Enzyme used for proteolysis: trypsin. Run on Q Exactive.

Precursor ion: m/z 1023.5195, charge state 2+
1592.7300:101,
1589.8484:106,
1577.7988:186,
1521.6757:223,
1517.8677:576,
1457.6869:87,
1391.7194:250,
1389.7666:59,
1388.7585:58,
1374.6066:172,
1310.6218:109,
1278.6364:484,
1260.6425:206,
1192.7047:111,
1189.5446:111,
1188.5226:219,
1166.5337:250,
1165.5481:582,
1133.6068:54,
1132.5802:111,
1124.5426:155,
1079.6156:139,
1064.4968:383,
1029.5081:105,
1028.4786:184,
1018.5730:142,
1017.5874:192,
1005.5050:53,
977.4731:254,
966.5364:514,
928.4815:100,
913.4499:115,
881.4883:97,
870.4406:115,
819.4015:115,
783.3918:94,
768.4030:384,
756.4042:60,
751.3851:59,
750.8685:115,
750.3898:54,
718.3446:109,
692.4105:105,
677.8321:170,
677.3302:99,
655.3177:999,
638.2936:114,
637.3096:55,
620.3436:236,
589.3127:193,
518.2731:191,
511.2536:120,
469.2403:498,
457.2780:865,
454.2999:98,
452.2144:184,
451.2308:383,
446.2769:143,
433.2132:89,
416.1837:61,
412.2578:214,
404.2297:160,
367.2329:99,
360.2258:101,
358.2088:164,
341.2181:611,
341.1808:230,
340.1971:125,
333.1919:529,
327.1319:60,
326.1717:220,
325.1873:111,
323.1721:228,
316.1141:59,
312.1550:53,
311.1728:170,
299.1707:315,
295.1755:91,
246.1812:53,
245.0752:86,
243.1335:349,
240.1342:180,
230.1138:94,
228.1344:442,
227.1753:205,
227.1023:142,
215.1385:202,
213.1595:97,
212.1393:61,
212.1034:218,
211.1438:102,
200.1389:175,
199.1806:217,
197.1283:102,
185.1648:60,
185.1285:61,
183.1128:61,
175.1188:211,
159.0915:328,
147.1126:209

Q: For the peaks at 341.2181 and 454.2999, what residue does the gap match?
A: A difference of 113.0818 is observed; it matches leucine or isoleucine (L/I), residue mass 113.0841.

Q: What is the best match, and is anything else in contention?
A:
1. IINLAFWGNM(ox)SYYPNVK - probable

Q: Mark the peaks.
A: y1 = 147.1126; immonium W = 159.0915; a2 = 199.1806; b2 = 227.1753; y2 = 246.1812; b3 = 341.2181; y3 = 360.2258; b4 = 454.2999; y4 = 457.2780; y5 = 620.3436; y6 = 783.3918; y7 = 870.4406; y10-CH4SO = 1124.5426; y10 = 1188.5226; y11-CH4SO = 1310.6218; y11 = 1374.6066; y12-CH4SO = 1457.6869; y12 = 1521.6757; y13 = 1592.7300